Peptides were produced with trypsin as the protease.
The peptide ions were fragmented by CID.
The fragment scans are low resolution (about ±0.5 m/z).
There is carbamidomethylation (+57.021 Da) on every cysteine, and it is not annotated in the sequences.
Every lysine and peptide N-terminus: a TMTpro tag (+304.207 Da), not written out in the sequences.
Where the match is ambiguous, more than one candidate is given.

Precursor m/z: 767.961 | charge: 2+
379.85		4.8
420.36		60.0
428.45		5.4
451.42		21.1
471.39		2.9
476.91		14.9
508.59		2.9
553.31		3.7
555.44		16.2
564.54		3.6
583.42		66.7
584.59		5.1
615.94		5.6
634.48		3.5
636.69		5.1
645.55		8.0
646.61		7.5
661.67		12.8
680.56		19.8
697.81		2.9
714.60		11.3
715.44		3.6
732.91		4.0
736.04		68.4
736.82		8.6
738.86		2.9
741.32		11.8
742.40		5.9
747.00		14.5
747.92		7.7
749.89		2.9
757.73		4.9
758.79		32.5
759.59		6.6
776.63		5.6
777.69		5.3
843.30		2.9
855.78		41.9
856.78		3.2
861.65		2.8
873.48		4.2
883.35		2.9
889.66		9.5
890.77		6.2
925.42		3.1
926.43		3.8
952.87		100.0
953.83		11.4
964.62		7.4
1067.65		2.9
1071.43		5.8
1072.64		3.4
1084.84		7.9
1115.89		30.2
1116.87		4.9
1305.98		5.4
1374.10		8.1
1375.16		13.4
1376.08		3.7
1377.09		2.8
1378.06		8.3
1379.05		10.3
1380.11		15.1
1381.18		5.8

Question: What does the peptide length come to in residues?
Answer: Peptide length = 8 residues.

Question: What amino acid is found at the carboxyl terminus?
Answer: K, lysine.

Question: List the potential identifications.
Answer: DYPPPPLK - very strong

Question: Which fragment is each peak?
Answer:
y6: 952.87
b2: 583.42
b1: 420.36
y5: 855.78
y4: 758.79
y7: 1115.89
y1: 451.42
b3: 680.56
a2: 555.44
y6^2+: 476.91
y3: 661.67
y6 13C: 953.83
b7: 1084.84
y5^2+: 428.45
b2 13C: 584.59
y7 13C: 1116.87
y2: 564.54

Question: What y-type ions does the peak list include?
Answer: y1, y2, y3, y4, y5, y6 and y7.

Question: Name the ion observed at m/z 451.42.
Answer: m/z 451.42 is y1: the last residue (K), charge 1+.

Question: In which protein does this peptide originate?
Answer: RNA-binding protein 6 (RBM6, P78332), residues 29 to 36.